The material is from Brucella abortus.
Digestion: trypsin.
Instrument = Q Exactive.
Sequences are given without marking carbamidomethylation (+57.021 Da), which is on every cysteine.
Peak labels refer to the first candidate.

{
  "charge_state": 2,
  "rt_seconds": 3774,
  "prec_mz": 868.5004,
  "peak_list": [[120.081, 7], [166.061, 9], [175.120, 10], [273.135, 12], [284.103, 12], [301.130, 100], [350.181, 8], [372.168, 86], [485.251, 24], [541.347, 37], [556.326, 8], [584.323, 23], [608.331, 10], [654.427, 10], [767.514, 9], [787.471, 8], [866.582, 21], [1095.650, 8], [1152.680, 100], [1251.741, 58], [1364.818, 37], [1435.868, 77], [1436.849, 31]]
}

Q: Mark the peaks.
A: 175.120 -> y1, 273.135 -> a2, 301.130 -> b2, 372.168 -> b3, 485.251 -> b4, 541.347 -> y5, 556.326 -> a5, 584.323 -> b5, 654.427 -> y6, 767.514 -> y7, 866.582 -> y8, 1095.650 -> y10, 1152.680 -> y11, 1251.741 -> y12, 1364.818 -> y13, 1435.868 -> y14

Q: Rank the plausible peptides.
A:
1. YHALVGNDVILPLVGR - 99%

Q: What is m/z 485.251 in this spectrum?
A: What appears at m/z 485.251 is b4, namely the first 4 residues (YHAL), charge 1+.

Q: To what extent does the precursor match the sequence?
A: By calculation the m/z is 868.4963, which means an error of +4.7 ppm.

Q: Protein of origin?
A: Valine--tRNA ligase (valS, Q57DG5), residues 246 to 261.